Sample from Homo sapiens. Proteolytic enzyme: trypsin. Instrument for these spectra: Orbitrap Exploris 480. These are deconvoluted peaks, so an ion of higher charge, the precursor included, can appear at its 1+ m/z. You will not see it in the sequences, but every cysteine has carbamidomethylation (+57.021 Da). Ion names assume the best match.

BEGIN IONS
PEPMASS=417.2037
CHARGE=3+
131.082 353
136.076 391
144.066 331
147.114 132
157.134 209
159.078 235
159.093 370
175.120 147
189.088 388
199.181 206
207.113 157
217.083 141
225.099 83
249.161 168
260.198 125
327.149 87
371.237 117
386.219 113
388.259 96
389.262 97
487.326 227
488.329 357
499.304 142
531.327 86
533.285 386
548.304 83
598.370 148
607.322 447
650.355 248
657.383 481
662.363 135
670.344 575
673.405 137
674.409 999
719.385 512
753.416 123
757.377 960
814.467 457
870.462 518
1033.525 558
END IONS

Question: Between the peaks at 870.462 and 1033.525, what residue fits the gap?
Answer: The interval measures 163.063 and matches tyrosine (Y), residue mass 163.063.

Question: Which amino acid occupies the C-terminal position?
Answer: R, arginine.

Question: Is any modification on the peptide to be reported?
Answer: No, nothing to report.

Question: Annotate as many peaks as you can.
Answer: 175.120: y1 +R, 386.219: y3 +NP, 533.285: y4 +F, 670.344: y5 +H, 757.377: y6 +S, 870.462: y7 +L, 1033.525: y8 +Y, 217.083: b2 +DT, 189.088: a2, 136.076: imm Y

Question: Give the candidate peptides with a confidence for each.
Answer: DTYLSHFNPR
Assignment confidence: 0.99

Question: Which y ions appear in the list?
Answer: y1, y3, y4, y5, y6, y7 and y8.

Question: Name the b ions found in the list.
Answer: b2.

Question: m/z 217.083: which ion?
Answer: Ion: b2. m/z: 217.083. Corresponds to the first 2 residues (DT), charge 1+.